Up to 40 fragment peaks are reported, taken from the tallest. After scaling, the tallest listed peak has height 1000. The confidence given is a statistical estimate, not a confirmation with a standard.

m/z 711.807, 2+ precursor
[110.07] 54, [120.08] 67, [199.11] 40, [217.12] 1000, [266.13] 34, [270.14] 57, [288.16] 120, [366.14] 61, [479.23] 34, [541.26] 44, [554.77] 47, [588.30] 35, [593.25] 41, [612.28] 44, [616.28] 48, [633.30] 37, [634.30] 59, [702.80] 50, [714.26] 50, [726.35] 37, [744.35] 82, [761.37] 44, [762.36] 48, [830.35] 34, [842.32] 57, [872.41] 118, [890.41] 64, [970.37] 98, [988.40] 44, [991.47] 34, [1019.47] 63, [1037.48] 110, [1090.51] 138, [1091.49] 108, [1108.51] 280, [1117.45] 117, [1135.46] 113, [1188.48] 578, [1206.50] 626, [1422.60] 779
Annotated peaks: 217.12 [y2 +PT]; 288.16 [y3 +A]; 988.40 [b8]; 1135.46 [b9 +F]; 1206.50 [b10 +A]; 199.11 [y2-H2O]; 270.14 [y3-H2O]; 634.30 [b6-H3PO4]; 714.26 [b6-H2O]; 762.36 [b7-H3PO4]; 842.32 [b7-H2O]; 890.41 [b8-H3PO4]; 970.37 [b8-H2O]; 1037.48 [b9-H3PO4]; 1117.45 [b9-H2O]; 1108.51 [b10-H3PO4]; 1188.48 [b10-H2O]; 554.77 [b10-H3PO4++]; 702.80 [prec-H2O++]; 1422.60 [prec]; 266.13 [HQ internal]; 110.07 [Imm-H]; 120.08 [Imm-F]
Rank 1: EGS[+79.9663]QLHQQFAPT
Confidence: 90%
Other contenders: none in contention
Formula: C58H88N17O23P
Monoisotopic mass: 1421.5977 Da
Explained intensity: 82%
Cleavages seen: 3 of 11
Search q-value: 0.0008

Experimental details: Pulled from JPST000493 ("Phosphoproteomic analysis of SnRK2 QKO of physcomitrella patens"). Sample conditions: organism: Physcomitrella patens. Protein digestion was performed with trypsin. The instrument was TripleTOF 5600.